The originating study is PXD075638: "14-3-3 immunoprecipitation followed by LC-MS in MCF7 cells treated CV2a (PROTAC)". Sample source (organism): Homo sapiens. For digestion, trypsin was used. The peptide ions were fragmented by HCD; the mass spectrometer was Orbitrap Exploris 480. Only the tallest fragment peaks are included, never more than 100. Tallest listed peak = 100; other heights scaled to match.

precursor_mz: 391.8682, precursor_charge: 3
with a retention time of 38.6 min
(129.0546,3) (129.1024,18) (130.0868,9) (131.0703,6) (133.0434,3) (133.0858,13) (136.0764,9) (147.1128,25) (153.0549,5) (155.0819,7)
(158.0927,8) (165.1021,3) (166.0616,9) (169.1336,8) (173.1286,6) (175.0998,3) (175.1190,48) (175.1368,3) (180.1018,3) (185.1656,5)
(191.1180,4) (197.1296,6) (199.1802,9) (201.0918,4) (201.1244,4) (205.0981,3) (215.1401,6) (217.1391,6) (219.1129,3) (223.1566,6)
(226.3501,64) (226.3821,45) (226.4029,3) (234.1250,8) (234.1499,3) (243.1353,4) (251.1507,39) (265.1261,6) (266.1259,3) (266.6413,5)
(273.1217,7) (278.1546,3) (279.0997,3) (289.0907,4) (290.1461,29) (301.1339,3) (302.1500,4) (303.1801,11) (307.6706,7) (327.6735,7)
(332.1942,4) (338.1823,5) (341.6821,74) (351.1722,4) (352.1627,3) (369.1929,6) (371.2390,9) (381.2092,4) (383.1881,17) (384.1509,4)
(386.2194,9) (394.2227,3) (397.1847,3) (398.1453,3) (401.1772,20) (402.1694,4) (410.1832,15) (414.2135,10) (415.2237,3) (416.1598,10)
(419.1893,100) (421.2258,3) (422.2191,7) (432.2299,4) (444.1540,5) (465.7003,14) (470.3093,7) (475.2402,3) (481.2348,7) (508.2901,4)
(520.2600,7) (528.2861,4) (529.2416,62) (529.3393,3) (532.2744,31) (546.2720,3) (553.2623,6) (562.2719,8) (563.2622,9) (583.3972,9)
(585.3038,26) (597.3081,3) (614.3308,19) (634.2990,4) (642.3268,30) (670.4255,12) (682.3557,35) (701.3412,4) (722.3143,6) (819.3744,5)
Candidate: LHYDILEDR
Certainty: 0.99
PTMs: none
Elemental formula: C52H80N14O17
Error: +0.2 ppm
Bonds covered: 7 of 8
Protein: SHC SH2 domain-binding protein 1 (SHCBP1, Q8NEM2)
Position in protein: 230-238
Taxon: Homo sapiens
Measured neutral mass: 1172.583 Da
Peak labels: 419.1893 is y3 | 529.2416 is b4 | 175.1190 is y1 | 251.1507 is b2 | 532.2744 is y4 | 642.3268 is b5 | 290.1461 is y2 | 401.1772 is y3-H2O | 614.3308 is a5 | 416.1598 is internal HYD | 414.2135 is b3 | 136.0764 is imm. Y | 386.2194 is a3 | 158.0927 is y1-NH3 | 273.1217 is y2-NH3 | 265.1261 is b4^2 | 223.1566 is a2 | 266.6413 is y4^2 | 201.0918 is y3-H2O^2